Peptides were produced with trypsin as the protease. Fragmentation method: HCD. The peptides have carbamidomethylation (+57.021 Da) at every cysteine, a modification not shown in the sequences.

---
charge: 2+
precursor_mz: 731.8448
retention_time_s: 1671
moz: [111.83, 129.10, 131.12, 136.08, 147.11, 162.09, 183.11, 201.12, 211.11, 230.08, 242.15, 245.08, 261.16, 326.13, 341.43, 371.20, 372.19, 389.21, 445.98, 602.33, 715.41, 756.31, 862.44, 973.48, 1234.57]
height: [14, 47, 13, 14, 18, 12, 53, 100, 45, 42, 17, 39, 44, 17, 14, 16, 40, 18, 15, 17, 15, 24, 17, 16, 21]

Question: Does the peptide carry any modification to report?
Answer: Yes: oxidation on M6.

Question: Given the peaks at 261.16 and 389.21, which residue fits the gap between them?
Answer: The gap is 128.05, which matches glutamine (Q), residue mass 128.06.

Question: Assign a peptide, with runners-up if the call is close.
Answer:
1. EVDEQM(ox)LNVQNK, 0.95

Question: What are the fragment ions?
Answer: a2 (201.12), y1-H2O (129.10), b2-H2O (211.11), y2 (261.16), y3-NH3 (372.19), int. DE (245.08), y10 (1234.57), y3 (389.21), y1 (147.11), y5 (602.33), b3-H2O (326.13), y7 (862.44), y3-H2O (371.20), y8-NH3 (973.48), y6 (715.41)

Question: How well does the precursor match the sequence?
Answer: The error is -1.3 ppm, given a calculated m/z of 731.8458.

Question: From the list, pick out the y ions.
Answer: y1, y2, y3, y5, y6, y7 and y10.

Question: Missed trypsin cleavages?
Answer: There are none.